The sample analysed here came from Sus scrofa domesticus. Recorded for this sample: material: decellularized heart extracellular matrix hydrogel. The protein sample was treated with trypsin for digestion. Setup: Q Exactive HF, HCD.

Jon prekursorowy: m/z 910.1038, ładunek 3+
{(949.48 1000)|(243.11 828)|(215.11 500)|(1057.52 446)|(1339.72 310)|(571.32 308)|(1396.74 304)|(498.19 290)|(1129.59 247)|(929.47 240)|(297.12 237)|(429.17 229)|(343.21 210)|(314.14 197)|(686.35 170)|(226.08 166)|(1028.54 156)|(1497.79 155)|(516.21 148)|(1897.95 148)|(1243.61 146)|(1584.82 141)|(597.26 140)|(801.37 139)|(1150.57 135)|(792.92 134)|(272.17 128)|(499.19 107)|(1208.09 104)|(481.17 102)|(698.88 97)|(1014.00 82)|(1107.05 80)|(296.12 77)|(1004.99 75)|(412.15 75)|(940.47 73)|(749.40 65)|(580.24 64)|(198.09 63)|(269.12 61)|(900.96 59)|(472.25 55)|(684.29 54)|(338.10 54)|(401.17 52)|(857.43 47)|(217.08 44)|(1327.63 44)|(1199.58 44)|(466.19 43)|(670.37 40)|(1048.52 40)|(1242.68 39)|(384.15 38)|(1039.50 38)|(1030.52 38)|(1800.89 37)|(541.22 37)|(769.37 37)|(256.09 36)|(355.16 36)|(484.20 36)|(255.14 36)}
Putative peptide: (+57.02)-NAADSVSEPSESTGPITVKDDVEAPR - 0.75
Measured neutral mass: 2727.290 Da
Assignments:
215.11 → a2+
217.08 → internal SE
226.08 → b2-NH3+
243.11 → b2+
255.14 → y2-NH3+
272.17 → y2+
297.12 → b3-NH3+
314.14 → b3+
343.21 → y3+
401.17 → internal SEPS
412.15 → b4-NH3+
429.17 → b4+
472.25 → y4+
498.19 → b5-H2O+
516.21 → b5+
571.32 → y5+
597.26 → b6-H2O+
684.29 → b7-H2O+
686.35 → y6+
698.88 → y13++
749.40 → y14++
792.92 → y15++
801.37 → y7+
857.43 → y16++
900.96 → y17++
929.47 → y8+
940.47 → y18-H2O++
949.48 → y18++
1004.99 → y19-H2O++
1014.00 → y19++
1028.54 → y9+
1057.52 → y20++
1107.05 → y21++
1129.59 → y10+
1150.57 → y22++
1208.09 → y23++
1242.68 → y11+
1243.61 → y24++
1339.72 → y12+
1396.74 → y13+
1497.79 → y14+
1584.82 → y15+
1800.89 → y17+
1897.95 → y18+